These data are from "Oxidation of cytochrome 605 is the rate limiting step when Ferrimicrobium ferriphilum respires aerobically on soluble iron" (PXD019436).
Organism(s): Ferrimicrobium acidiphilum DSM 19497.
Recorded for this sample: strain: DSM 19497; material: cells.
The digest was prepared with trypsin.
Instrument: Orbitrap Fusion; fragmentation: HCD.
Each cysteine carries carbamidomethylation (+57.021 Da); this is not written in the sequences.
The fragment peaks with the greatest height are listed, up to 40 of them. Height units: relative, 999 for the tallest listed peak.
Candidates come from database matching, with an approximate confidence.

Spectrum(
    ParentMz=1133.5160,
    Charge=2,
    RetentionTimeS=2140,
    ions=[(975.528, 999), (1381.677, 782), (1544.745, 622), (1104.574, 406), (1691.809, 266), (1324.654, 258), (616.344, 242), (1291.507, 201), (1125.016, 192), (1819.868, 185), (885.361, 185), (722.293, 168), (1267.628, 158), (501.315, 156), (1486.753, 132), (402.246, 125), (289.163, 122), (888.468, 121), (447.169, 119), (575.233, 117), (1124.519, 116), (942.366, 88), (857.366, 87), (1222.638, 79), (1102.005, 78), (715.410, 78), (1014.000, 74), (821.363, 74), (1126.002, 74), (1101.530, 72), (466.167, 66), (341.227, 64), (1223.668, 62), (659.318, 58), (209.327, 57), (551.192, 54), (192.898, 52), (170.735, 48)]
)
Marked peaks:
y2	289.163
y3	402.246
b5	447.169
y4	501.315
y5	616.344
y6	715.410
b7	722.293
b8-CH4SO	821.363
a8	857.366
b8	885.361
y8	975.528
y9	1104.574
precursor-H2O^2	1124.519
precursor-NH3^2	1125.016
y10	1267.628
b12	1291.507
y11	1324.654
y12	1381.677
y13	1544.745
y14	1691.809
y15	1819.868
Best hit: M[Oxidation]GGGQQFYGGYEPYVDVINR
Posterior probability: 99%
Other candidates: none in contention
Modifications: oxidation on M1; Elemental formula: C101H144N26O32S; Share of listed intensity explained: 81%; Bond coverage: 13 of 19; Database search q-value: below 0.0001; Protein: Uncharacterized protein (FEAC_28590, A0A0D8FT40); Organism: Ferrimicrobium acidiphilum; Measured neutral mass: 2265.017 Da; Order not fixed by the main ion series: M1-Q5, P13-Y14, N19-R20